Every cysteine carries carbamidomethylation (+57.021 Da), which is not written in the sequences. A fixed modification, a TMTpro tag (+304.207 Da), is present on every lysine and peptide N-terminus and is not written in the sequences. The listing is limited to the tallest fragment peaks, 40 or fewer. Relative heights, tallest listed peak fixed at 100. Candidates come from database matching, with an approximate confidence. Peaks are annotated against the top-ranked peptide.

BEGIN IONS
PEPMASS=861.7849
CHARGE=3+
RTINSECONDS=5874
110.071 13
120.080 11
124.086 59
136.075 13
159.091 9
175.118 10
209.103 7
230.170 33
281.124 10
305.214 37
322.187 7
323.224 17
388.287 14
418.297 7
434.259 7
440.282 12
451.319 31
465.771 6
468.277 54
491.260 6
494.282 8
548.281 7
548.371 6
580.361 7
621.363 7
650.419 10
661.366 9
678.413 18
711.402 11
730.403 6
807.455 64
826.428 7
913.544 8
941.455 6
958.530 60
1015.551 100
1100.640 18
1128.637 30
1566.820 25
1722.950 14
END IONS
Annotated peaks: none made
Best hit: unassigned
Observed mass: 2582.333 Da

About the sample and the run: The sample was sourced from Mus musculus. The sample: material: chondrocytes; extract: total protein (unenriched); fraction: 03. Protein digestion was performed with trypsin. Which instrument? Orbitrap Fusion Lumos.